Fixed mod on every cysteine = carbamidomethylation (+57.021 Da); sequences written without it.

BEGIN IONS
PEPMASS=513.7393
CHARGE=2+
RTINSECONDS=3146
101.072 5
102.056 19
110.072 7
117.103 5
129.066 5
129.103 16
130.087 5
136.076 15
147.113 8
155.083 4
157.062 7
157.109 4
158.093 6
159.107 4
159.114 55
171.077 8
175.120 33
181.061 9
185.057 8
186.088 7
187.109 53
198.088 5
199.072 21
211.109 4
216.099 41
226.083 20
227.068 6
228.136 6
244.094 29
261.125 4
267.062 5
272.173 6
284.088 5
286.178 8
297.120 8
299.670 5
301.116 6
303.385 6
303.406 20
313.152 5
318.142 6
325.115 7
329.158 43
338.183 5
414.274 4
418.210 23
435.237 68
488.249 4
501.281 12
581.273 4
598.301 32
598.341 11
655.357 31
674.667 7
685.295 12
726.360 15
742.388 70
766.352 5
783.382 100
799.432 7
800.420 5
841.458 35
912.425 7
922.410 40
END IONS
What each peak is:
y1	175.120
y2	338.183
y3	435.237
y4	598.301
y5	726.360
y6	783.382
y7	912.425
b2	244.094
b3	301.116
y1-H2O	157.109
y1-NH3	158.093
y3-NH3	418.210
y4-NH3	581.273
y6-NH3	766.352
b2-H2O	226.083
b2-NH3	227.068
b3-NH3	284.088
a2	216.099
internal-GQ	186.088
internal-YP	261.125
immonium Q	101.072
immonium E	102.056
immonium Y	136.076
Call: NEGQYPYR [0.99]
Chemical formula: C45H63N13O15
Calculated monoisotopic mass: 1025.4567 Da
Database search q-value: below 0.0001
From protein: Probable cytochrome P450 12e1, mitochondrial (Cyp12e1, Q9VGZ0)
Residues: 104-111
Organism: Drosophila melanogaster
Measured neutral mass: 1025.464 Da
Order not shown by the fragments: none

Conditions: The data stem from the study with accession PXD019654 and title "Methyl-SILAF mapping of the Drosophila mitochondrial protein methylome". The sample was obtained from Drosophila melanogaster. Proteins were digested with trypsin. How were the ions fragmented? By HCD.